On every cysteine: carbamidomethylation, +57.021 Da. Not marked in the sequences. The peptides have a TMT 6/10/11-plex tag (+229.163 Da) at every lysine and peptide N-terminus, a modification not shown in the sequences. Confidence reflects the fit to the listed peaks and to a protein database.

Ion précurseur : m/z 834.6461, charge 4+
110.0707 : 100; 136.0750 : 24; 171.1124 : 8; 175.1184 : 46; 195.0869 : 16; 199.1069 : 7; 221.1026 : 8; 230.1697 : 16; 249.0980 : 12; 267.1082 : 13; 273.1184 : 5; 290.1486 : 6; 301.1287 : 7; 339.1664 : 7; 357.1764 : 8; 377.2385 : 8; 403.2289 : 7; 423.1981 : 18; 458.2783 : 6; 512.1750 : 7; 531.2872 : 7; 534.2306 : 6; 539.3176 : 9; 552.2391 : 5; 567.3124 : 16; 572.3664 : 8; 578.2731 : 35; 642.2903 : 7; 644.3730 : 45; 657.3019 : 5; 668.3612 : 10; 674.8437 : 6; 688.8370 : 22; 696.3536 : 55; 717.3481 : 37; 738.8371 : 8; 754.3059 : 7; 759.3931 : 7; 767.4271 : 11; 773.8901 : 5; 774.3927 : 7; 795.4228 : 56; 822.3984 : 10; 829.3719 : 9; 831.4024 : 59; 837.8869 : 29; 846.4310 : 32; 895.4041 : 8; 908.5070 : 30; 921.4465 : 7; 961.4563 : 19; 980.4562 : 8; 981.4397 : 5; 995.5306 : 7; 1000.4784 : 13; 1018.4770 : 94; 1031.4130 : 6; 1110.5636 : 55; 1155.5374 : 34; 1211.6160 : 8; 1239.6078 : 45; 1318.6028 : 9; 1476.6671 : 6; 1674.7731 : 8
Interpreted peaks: 175.12 y1, 290.15 y2, 403.23 y3, 531.29 y4, 644.37 y5, 759.39 y6, 846.43 y7, 961.46 y8, 1018.48 y9, 1155.54 y10, 578.27 y10(2+), 1318.60 y11, 1476.67 y13, 738.84 y13(2+), 1674.77 y15, 837.89 y15(2+), 895.40 y16(2+), 980.46 y18(2+), 377.24 b1, 567.31 b2, 696.35 b3, 795.42 b4, 908.51 b5, 995.53 b6, 1110.56 b7, 1239.61 b8, 688.84 b9(2+), 717.35 b10(2+), 773.89 b11(2+), 831.40 b12(2+), 273.12 y2-NH3, 829.37 y15-NH3(2+), 822.40 b12-H2O(2+), 921.45 b14-H2O(2+), 539.32 a2, 668.36 a3, 767.43 a4, 1211.62 a8, 171.11 int(GI), 195.09 int(HG), 199.11 int(PT), 249.10 int(EH-H2O), 267.11 int(EH), 301.13 int(YH), 357.18 int(DLQ), 423.20 int(HGID), 657.30 int(PTGTYH), 110.07 imm(H), 136.08 imm(Y), 230.17 intact tag, 774.39 b11(2+) 13C
Best candidate: FW[Trp->Kynurenin]EVISDEHGIDPTGTYHGDSDLQLDR
Conf.: 90%
Elemental formula: C143[13C]4H216N37[15N]O51; Monoisotopic mass: 3334.5581 Da; Precursor error: -0.8 ppm; Share of listed intensity explained: 92%; Backbone bonds with an ion: 24 of 26; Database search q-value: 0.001; Protein: Tubulin beta chain (TUBB, P07437); Organism: Homo sapiens; Neutral mass: 3334.555 Da

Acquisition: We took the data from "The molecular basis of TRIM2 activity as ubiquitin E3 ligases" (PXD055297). The study's record names Homo sapiens and Mus musculus. Experimental condition: method: TMT isobaric labelling, high pH reversed-phase fractionation, nanoLC-MS/MS DDA; fraction: fraction 10. The proteins had been digested by trypsin. Precursor fragmentation: HCD.